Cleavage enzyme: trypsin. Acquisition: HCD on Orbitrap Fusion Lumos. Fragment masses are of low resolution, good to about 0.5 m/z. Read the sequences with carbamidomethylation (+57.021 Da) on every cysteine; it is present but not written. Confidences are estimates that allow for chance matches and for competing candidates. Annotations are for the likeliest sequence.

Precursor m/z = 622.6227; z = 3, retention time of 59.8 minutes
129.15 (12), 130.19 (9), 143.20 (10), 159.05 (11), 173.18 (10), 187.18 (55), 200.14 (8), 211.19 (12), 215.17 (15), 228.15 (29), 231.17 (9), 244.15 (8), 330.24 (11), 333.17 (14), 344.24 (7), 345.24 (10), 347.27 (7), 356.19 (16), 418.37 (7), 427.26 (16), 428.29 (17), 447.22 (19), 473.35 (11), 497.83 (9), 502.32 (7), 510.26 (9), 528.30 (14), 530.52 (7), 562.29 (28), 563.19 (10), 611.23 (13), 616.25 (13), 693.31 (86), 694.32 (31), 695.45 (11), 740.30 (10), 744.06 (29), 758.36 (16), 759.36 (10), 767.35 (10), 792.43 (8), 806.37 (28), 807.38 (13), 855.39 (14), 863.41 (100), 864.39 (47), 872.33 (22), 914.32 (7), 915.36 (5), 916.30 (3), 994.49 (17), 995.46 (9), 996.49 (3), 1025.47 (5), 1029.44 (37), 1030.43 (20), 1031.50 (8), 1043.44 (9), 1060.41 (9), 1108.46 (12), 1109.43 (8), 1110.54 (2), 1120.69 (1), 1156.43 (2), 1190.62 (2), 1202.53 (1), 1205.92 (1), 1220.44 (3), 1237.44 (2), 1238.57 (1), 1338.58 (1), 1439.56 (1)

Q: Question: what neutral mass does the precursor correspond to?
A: 1864.846 Da, from (m/z − 1.00728) × 3.

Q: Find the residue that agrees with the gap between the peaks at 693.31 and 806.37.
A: Observed 113.06, residue mass 113.08, matched to leucine or isoleucine (L/I).

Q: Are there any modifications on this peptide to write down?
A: None to report.

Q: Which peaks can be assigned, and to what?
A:
333.17: y2 +WK
447.22: y3 +N
562.29: y4 +D
693.31: y5 +M
347.27: y5 2+
806.37: y6 +L
863.41: y7 +G
994.49: y8 +M
497.83: y8 2+
1108.46: y9 +N
1237.44: y10 +E
1338.58: y11 +T
1439.56: y12 +T
228.15: b2 +VQ
356.19: b3 +Q
427.26: b4 +A
528.30: b5 +T
758.36: b7 +TE
872.33: b8 +N
502.32: b9 2+ +M
1060.41: b10 +G
767.35: b14 2+
129.15: y1-H2O
1220.44: y10-NH3
211.19: b2-NH3
510.26: b5-H2O
740.30: b7-H2O
855.39: b8-NH3
1043.44: b10-NH3
200.14: a2
611.23: b6-H2O or y10-NH3 2+
159.05: imm. W
563.19: y4 isotope
694.32: y5 isotope
759.36: b7 isotope
807.38: y6 isotope
864.39: y7 isotope
995.46: y8 isotope
1109.43: y9 isotope
1238.57: y10 isotope

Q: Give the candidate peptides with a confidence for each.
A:
1) VQQATTENMGLMDNWK (high)